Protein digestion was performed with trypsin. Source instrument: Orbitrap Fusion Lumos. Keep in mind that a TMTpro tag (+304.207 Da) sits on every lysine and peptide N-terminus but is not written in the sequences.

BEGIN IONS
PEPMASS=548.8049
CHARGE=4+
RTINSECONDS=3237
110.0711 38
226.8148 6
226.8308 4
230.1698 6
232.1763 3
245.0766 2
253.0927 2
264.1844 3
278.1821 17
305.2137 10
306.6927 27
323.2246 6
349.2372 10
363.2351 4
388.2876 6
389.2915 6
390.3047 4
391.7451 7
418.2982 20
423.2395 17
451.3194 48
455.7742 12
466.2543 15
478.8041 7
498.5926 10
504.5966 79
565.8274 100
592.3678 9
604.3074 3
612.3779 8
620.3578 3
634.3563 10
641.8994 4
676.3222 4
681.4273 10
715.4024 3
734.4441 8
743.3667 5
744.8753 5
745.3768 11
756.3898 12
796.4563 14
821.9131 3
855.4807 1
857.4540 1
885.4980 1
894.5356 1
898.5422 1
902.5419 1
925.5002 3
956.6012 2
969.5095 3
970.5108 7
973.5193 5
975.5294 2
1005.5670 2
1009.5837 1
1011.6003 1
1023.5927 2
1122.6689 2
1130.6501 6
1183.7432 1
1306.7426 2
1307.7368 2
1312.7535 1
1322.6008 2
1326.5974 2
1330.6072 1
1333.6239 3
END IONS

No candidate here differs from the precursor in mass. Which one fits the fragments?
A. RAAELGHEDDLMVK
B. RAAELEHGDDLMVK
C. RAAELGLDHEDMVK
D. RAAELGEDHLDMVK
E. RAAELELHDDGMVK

(C)
Matched b and y fragment ions: 6 for A, 5 for B, 13 for C, 8 for D and 5 for E.

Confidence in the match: confident, 99%
Marked peaks: 110.07 immonium H, 245.08 internal ED, 253.09 internal DH, 305.21 cleaved tag, 423.24 b9+++, 451.32 y1, 466.25 b10+++, 504.60 b11+++, 565.83 b8++, 634.36 b9++, 681.43 y3, 715.40 b4-NH3, 756.39 b11++, 796.46 y4, 821.91 b12++, 902.54 b6, 925.50 y5, 1130.65 b8